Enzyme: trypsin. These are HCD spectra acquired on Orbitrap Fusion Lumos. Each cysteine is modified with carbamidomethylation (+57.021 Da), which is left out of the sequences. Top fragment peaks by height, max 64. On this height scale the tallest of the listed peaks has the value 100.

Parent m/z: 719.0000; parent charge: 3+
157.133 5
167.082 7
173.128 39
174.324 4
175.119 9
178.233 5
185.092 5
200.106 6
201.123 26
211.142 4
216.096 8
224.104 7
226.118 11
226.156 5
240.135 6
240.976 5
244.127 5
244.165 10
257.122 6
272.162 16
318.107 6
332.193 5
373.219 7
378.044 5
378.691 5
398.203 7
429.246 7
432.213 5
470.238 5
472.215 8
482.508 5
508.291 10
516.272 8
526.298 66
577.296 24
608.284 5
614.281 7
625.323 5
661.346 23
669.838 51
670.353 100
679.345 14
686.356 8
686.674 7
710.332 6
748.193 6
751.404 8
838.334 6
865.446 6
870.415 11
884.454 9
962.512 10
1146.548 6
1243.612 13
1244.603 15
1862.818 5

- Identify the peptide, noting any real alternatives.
  * SLAASGAQQPDS[+79.9663]PGGPQPPGQK | secure, 99%

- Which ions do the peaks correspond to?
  [(173.128, "a2"), (201.123, "b2"), (216.096, "ASG internal"), (244.165, "a3"), (257.122, "GAQ internal"), (272.162, "b3"), (332.193, "y3"), (429.246, "y4"), (516.272, "y11-H3PO4++"), (526.298, "y5"), (686.356, "b8"), (751.404, "y7"), (865.446, "y9"), (962.512, "y10"), (1146.548, "y12-H3PO4"), (1243.612, "y13-H3PO4"), (1862.818, "b20-H2O")]